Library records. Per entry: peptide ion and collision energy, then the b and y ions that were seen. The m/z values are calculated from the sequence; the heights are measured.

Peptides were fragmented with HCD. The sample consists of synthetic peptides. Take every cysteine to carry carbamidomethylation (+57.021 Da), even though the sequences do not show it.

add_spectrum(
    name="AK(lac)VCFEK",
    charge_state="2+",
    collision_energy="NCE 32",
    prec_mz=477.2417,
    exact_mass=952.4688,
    mz_values=np.array([147.11, 272.16, 276.16, 341.67, 371.23, 423.22, 441.72, 678.33, 807.37, 882.44]),
    intensity_values=np.array([54, 100, 28, 1, 20, 35, 2, 3, 1, 1]),
    assignment=["y1", "b2", "y2", "y5++", "b3", "y3", "y6++", "b5", "b6", "y6"]
)

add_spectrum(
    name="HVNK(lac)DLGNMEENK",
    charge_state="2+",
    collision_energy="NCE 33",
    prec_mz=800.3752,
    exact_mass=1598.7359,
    mz_values=np.array([147.11, 237.13, 261.16, 351.18, 390.20, 390.21, 519.24, 551.29, 650.28, 666.32, 764.32, 779.40, 821.35, 934.43, 950.47, 1049.46, 1210.55, 1339.59, 1363.62, 1462.68]),
    intensity_values=np.array([38, 100, 42, 10, 14, 14, 20, 15, 19, 42, 13, 25, 28, 33, 31, 18, 17, 28, 47, 18]),
    assignment=["y1", "b2", "y2", "b3", "y3", "b6++", "y4", "b4", "y5", "b5", "y6", "b6", "y7", "y8", "b8", "y9", "b10", "b11", "y11", "y12"]
)

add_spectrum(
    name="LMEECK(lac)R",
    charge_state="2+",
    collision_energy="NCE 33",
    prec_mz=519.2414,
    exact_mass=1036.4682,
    mz_values=np.array([175.12, 245.13, 374.17, 375.24, 503.22]),
    intensity_values=np.array([100, 61, 8, 24, 3]),
    assignment=["y1", "b2", "b3", "y2", "b4"]
)

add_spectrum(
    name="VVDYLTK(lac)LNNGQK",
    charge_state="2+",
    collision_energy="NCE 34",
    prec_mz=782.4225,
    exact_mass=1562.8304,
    mz_values=np.array([147.11, 199.14, 275.17, 314.17, 332.19, 446.24, 477.23, 487.77, 544.31, 560.28, 590.32, 673.36, 683.35, 873.48, 891.48, 974.53, 1087.61, 1232.65, 1250.67, 1365.70]),
    intensity_values=np.array([10, 36, 3, 73, 16, 20, 10, 3, 3, 47, 21, 54, 2, 40, 2, 100, 42, 3, 22, 41]),
    assignment=["y1", "b2", "y2", "b3", "y3", "y4", "b4", "y8++", "y9++", "y5", "b5", "y6", "y11++", "y7", "b7", "y8", "y9", "b10", "y10", "y11"]
)

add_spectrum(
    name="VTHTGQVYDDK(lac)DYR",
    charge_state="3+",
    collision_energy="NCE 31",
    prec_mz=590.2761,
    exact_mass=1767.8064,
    mz_values=np.array([175.12, 220.12, 312.66, 327.17, 338.18, 362.19, 384.68, 439.23, 453.21, 496.25, 523.72, 558.75, 573.26, 624.31, 653.33, 723.38, 768.35, 835.38, 883.38, 1001.47, 1046.44, 1116.50, 1145.51]),
    intensity_values=np.array([52, 6, 11, 20, 91, 15, 2, 19, 44, 10, 1, 8, 50, 59, 30, 47, 55, 8, 100, 6, 48, 10, 2]),
    assignment=["y1", "b4++", "b6++", "y4++", "y2", "b7++", "y5++", "b4", "y3", "b5", "y7++", "b10++", "y8++", "b6", "y4", "b7", "y5", "y13++", "y6", "b9", "y7", "b10", "y8"]
)

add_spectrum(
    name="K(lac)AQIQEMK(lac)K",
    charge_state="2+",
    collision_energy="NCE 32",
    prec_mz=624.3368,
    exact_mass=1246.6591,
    mz_values=np.array([147.11, 257.16, 272.16, 304.16, 347.23, 368.19, 400.22, 451.23, 478.27, 488.76, 513.30, 524.28, 551.28, 607.31, 641.36, 735.37, 770.40, 848.45, 901.44, 976.51, 1047.55, 1101.56]),
    intensity_values=np.array([58, 1, 82, 4, 60, 1, 100, 1, 37, 4, 28, 1, 3, 71, 4, 62, 11, 69, 10, 73, 49, 2]),
    assignment=["y1", "b4++", "b2", "y4++", "y2", "y5++", "b3", "b7++", "y3", "y7++", "b4", "y8++", "b8++", "y4", "b5", "y5", "b6", "y6", "b7", "y7", "y8", "b8"]
)

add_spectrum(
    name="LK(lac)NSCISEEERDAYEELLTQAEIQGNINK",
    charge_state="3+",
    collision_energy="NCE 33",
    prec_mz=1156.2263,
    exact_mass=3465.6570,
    mz_values=np.array([147.11, 261.16, 314.21, 374.24, 428.25, 545.30, 673.36, 786.45, 915.49, 986.53, 1114.59, 1215.63, 1328.72, 1441.80]),
    intensity_values=np.array([15, 54, 100, 16, 28, 58, 50, 43, 67, 59, 36, 83, 38, 19]),
    assignment=["y1", "y2", "b2", "y3", "b3", "y5", "y6", "y7", "y8", "y9", "y10", "y11", "y12", "y13"]
)

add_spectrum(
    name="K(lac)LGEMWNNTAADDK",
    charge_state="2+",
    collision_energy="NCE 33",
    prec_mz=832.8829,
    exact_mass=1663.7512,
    mz_values=np.array([147.11, 262.14, 314.21, 371.23, 377.17, 448.20, 500.27, 519.24, 620.29, 734.33, 817.39, 848.37, 1034.45, 1165.49, 1294.54, 1351.56, 1464.64]),
    intensity_values=np.array([25, 31, 31, 41, 9, 31, 20, 33, 25, 22, 6, 42, 56, 44, 11, 100, 15]),
    assignment=["y1", "y2", "b2", "b3", "y3", "y4", "b4", "y5", "y6", "y7", "b6", "y8", "y9", "y10", "y11", "y12", "y13"]
)

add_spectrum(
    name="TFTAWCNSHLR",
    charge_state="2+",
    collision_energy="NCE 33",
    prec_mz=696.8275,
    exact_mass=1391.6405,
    mz_values=np.array([175.12, 249.12, 288.20, 350.17, 393.69, 421.21, 425.26, 486.73, 512.29, 522.25, 572.77, 607.29, 626.34, 646.30, 786.37, 972.45, 1043.48, 1144.53, 1291.60]),
    intensity_values=np.array([28, 52, 15, 20, 4, 4, 12, 20, 12, 7, 12, 3, 31, 2, 87, 100, 65, 85, 3]),
    assignment=["y1", "b2", "y2", "b3", "y6++", "b4", "y3", "y7++", "y4", "y8++", "y9++", "b5", "y5", "y10++", "y6", "y7", "y8", "y9", "y10"]
)